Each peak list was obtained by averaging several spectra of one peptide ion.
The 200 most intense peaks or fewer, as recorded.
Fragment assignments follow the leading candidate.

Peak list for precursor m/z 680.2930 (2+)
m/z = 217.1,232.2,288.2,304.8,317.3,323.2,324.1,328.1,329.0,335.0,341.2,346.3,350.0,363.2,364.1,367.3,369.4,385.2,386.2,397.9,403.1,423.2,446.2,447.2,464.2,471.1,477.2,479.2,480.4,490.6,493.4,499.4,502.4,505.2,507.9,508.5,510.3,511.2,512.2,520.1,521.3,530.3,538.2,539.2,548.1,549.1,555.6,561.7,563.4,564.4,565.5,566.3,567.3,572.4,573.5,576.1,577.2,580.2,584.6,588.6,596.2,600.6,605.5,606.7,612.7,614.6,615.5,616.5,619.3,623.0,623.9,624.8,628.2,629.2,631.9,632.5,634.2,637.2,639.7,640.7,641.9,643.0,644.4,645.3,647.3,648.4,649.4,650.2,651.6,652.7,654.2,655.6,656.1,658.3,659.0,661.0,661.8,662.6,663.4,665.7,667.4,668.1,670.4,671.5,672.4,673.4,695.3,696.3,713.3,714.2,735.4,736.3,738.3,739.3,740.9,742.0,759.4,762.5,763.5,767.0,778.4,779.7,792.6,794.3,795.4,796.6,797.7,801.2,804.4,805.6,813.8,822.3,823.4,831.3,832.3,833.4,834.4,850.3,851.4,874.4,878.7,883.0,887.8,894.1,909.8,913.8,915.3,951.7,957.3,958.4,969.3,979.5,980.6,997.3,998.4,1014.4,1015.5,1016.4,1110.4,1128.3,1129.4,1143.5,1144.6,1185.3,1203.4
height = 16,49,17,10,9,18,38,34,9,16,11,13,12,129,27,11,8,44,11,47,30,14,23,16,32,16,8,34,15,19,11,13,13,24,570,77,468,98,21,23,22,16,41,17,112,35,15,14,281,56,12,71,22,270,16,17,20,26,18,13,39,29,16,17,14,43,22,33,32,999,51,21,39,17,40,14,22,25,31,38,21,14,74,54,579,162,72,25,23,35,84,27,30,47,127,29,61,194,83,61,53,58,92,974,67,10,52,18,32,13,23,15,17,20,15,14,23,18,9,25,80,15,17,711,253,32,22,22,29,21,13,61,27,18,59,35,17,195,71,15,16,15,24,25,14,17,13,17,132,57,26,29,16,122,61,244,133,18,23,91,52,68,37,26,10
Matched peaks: 232.2: y2 +GR | 363.2: y3 +M | 510.3: y4 +F | 647.3: y5 +H | 794.3: y6 +F | 957.3: y7 +Y | 1014.4: y8 +G | 507.9: y8(2+) | 1143.5: y9 +E | 572.4: y9(2+) | 623.0: y10(2+) +T | 403.1: b4 | 566.3: b5 +Y | 713.3: b6 +F | 850.3: b7 +H | 997.3: b8 +F | 1128.3: b9 +M | 563.4: y9-H2O(2+) | 328.1: b3-H2O | 548.1: b5-H2O | 695.3: b6-H2O | 832.3: b7-H2O | 1110.4: b9-H2O | 538.2: a5 | 822.3: a7 | 671.5: precursor-H2O(2+) | 364.1: y3+i | 511.2: y4+i | 549.1: b5-H2O+i | 567.3: b5+i | 648.4: y5+i | 696.3: b6-H2O+i | 714.2: b6+i | 795.4: y6+i | 833.4: b7-H2O+i | 851.4: b7+i | 958.4: y7+i | 998.4: b8+i | 1015.5: y8+i | 1129.4: b9+i | 1144.6: y9+i
Best match: DTEGYFHFMGR
Match probability: 99%
Alternative assignments: none in contention
Modifications: none
Matched intensity: 68%
Bonds covered: 9 of 10
Source protein: Acyl-coenzyme A synthetase ACSM2, mitochondrial (Acsm2, O70490)
Organism: Rattus norvegicus
Stretches of unproven order: G10-R11

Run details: The origin of the sample is Rattus norvegicus. The peptide ions were fragmented by CID. Expect fragment mass errors of up to 0.5 m/z.